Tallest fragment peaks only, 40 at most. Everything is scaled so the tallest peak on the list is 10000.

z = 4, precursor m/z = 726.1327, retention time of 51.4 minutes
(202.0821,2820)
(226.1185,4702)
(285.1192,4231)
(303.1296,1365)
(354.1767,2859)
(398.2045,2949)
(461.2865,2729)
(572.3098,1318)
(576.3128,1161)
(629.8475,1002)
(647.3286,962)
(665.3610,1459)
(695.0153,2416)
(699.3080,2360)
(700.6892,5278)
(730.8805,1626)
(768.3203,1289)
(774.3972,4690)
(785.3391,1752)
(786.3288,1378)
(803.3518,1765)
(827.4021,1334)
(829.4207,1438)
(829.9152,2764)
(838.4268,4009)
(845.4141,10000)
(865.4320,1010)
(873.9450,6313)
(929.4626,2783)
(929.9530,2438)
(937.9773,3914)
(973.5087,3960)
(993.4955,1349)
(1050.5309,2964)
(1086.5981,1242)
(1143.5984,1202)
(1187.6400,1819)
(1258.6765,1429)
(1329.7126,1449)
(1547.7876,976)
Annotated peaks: 572.3098 -> y11(2+); 647.3286 -> b13(2+); 829.4207 -> b17(2+); 829.9152 -> b17(2+) M+1; 1143.5984 -> y11
Possible sequences:
* SPPVSVNRNSSPAVPAPTPEGVQAVNTTK - 60%
Neutral mass: 2900.502 Da

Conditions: Source species: Mus musculus. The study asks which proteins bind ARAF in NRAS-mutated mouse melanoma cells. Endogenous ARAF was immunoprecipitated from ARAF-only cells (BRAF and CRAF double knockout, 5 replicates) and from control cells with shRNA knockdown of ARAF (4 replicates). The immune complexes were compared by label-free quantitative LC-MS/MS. Sample details: strain: NRAS-mutated mouse melanoma cells; material: cultured melanoma cells; medium: HAM F-12 with 10% fetal bovine serum; extract: anti-ARAF immunoprecipitation, on-bead tryptic digest. For digestion, trypsin was used. Fragmentation by HCD; spectra measured on Q Exactive HF-X.